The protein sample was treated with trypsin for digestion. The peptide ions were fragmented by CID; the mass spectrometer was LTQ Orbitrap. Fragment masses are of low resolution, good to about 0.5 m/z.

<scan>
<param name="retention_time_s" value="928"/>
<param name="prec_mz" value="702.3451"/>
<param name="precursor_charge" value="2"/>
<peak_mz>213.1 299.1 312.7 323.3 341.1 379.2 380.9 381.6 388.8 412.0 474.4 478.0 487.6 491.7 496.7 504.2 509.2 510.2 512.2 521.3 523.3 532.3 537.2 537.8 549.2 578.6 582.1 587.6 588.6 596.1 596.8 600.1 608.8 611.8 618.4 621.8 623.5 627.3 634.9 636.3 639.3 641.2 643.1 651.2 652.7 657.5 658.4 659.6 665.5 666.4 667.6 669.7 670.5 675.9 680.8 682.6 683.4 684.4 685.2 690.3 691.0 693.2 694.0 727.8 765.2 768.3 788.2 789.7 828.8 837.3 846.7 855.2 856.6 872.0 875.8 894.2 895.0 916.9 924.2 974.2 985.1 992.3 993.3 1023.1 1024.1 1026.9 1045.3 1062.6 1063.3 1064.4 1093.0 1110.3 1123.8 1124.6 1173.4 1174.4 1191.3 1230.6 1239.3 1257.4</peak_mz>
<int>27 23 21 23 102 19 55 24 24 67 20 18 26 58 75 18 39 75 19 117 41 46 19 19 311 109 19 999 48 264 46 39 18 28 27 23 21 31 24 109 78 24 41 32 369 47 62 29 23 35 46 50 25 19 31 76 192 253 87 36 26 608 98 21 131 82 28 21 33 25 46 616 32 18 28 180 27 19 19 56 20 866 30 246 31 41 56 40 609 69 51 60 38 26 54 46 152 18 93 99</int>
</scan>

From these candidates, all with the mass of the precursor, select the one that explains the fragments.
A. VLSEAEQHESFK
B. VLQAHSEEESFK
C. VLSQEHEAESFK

(B)
Count of matched b and y ions: 11 for A, 23 for B and 13 for C.

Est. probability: 0.99
Ion assignments: 992.3 y8 | 855.2 y7 | 1063.3 y9 | 693.2 prec-H2O^2 | 652.7 y11^2 | 549.2 b5 | 596.1 y10^2 | 894.2 b8 | 1191.3 y10 | 765.2 b7 | 521.3 a5 | 636.3 b6 | 341.1 b3 | 1257.4 b11 | 1239.3 b11-H2O | 768.3 y6 | 510.2 y4 | 1064.4 y9+i | 1110.3 b10 | 1045.3 y9-H2O | 974.2 y8-H2O | 1173.4 y10-H2O | 993.3 y8+i | 895.0 b8+i | 213.1 b2 | 837.3 y7-H2O